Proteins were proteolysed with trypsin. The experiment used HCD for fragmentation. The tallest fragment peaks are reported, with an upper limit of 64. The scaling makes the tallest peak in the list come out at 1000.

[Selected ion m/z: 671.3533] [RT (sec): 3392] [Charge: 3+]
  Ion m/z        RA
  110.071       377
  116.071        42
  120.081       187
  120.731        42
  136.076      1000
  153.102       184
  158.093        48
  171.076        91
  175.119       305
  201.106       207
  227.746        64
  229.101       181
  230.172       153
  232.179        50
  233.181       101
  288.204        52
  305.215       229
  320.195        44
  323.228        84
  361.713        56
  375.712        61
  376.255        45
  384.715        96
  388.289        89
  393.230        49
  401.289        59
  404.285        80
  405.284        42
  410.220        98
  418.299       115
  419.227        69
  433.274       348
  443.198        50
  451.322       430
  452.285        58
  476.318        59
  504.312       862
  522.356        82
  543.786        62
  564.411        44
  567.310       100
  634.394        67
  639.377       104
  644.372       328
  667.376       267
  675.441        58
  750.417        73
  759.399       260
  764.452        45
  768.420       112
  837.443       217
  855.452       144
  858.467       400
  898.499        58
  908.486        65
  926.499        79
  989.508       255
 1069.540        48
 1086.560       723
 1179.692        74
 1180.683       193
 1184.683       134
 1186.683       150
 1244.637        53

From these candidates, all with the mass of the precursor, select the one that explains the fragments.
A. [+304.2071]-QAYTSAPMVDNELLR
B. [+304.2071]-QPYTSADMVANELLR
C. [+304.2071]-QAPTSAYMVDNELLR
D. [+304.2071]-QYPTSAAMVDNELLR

A, peptide [+304.2071]-QAYTSAPMVDNELLR. In terms of matched b and y ions, the counts are 16 for A, 5 for B, 9 for C and 8 for D.

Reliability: confident
Ions assigned: 136.08 -> immonium Y | 158.09 -> y(1)-NH3 | 175.12 -> y(1) | 201.11 -> int PM-CO | 229.10 -> int PM | 288.20 -> y(2) | 305.22 -> whole tag | 401.29 -> y(3) | 405.28 -> a(1) | 433.27 -> b(1) | 443.20 -> int PMVD | 476.32 -> a(2) | 504.31 -> b(2) | 543.79 -> y(9)^2 | 639.38 -> a(3) | 644.37 -> y(5) | 667.38 -> b(3) | 750.42 -> b(4)-H2O | 759.40 -> y(6) | 768.42 -> b(4) | 837.44 -> b(5)-H2O | 855.45 -> b(5) | 858.47 -> y(7) | 898.50 -> a(6) | 908.49 -> b(6)-H2O | 926.50 -> b(6) | 989.51 -> y(8) | 1069.54 -> y(9)-NH3 | 1086.56 -> y(9) | 1244.64 -> y(11)